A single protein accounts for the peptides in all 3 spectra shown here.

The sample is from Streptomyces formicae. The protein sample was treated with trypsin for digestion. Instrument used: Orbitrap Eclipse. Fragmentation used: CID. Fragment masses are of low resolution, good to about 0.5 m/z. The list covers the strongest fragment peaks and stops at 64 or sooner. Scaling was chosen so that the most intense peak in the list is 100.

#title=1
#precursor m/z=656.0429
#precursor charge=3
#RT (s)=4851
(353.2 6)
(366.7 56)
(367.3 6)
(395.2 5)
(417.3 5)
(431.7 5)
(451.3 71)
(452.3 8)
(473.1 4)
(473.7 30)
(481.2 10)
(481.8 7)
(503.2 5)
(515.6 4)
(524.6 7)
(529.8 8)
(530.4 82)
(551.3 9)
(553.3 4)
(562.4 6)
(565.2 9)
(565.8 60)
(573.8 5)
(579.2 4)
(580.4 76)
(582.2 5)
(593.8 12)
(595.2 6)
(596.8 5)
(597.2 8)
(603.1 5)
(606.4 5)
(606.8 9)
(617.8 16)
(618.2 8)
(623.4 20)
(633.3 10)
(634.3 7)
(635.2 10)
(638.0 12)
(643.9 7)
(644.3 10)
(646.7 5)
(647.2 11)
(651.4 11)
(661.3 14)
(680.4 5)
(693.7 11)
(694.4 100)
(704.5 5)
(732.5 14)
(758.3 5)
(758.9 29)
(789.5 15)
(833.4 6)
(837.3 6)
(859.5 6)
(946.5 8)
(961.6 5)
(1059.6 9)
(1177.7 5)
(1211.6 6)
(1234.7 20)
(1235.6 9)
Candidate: (+304.21)-FPEALVSEGPPSK(+304.21) (near certain)
What each peak is: 366.7 is y4^2, 395.2 is y5^2, 451.3 is y1, 481.2 is b6^2, 503.2 is y7^2, 580.4 is b8-18^2, 617.8 is b9^2, 732.5 is y4, 758.9 is b12^2, 789.5 is y5, 961.6 is b6, 1177.7 is b8, 1234.7 is b9, 1235.6 is b9 isotope

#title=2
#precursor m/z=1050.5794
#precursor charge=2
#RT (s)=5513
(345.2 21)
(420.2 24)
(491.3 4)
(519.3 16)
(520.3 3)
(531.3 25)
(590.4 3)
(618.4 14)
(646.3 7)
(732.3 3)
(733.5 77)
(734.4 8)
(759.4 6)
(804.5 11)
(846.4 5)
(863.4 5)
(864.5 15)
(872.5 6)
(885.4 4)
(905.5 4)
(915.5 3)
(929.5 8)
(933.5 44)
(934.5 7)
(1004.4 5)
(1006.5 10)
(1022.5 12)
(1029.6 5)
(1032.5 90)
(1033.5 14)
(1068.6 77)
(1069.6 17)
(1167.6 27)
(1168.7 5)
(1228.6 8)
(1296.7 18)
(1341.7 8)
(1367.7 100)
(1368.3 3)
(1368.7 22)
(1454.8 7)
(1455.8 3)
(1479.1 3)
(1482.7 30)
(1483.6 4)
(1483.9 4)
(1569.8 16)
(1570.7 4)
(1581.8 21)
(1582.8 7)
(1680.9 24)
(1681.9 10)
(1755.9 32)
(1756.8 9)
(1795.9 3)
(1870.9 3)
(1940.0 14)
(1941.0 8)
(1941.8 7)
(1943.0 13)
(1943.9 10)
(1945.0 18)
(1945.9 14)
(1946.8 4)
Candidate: (+304.21)-DVVDAEVPVLIDADGLR (near certain)
What each peak is: 345.2 is y3, 420.2 is b1, 491.3 is a2, 519.3 is b2, 520.3 is b2 isotope, 531.3 is y5, 590.4 is a3, 618.4 is b3, 646.3 is y6, 733.5 is b4, 734.4 is b4 isotope, 759.4 is y7, 804.5 is b5, 872.5 is y8, 905.5 is a6, 915.5 is b6-18, 933.5 is b6, 934.5 is b6 isotope, 1004.4 is a7, 1032.5 is b7, 1033.5 is b7 isotope, 1068.6 is y10, 1069.6 is y10 isotope, 1167.6 is y11, 1168.7 is y11 isotope, 1228.6 is b9, 1296.7 is y12, 1341.7 is b10, 1367.7 is y13, 1454.8 is b11, 1455.8 is b11 isotope, 1482.7 is y14, 1483.6 is y14 isotope, 1569.8 is b12, 1570.7 is b12 isotope, 1581.8 is y15, 1582.8 is y15 isotope, 1680.9 is y16, 1681.9 is y16 isotope, 1755.9 is b14, 1756.8 is b14 isotope

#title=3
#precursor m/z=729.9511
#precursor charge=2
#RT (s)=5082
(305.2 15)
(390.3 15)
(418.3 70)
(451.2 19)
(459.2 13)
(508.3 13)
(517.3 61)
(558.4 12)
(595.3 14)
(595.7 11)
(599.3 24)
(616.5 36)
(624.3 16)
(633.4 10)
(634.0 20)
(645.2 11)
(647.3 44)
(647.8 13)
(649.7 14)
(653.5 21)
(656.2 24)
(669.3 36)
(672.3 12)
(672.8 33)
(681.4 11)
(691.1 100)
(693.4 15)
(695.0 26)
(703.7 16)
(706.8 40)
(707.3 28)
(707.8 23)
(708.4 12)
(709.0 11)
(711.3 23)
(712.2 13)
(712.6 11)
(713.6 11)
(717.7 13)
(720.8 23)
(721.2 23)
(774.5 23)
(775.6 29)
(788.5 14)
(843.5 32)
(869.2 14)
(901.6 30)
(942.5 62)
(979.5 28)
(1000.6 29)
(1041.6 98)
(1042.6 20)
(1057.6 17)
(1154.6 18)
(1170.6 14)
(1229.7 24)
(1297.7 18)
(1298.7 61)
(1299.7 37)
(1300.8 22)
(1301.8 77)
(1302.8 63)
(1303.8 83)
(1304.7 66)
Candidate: (+304.21)-LVVDGIVGIGGR (near certain)
What each peak is: 390.3 is a1, 418.3 is b1, 459.2 is y5, 517.3 is b2, 558.4 is y6, 616.5 is b3, 721.2 is prec-18^2, 788.5 is b5, 843.5 is y9, 901.6 is b6, 942.5 is y10, 1000.6 is b7, 1041.6 is y11, 1042.6 is y11 isotope, 1057.6 is b8, 1170.6 is b9

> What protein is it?
ADP-dependent (S)-NAD(P)H-hydrate dehydratase (nnrD, A0A291QDR5).

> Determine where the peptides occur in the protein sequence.
LVVDGIVGIGGR (102-113), FPEALVSEGPPSK (267-279), DVVDAEVPVLIDADGLR (301-317).

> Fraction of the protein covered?
Of the 461 residues in the protein, the peptides cover 42, or 9%.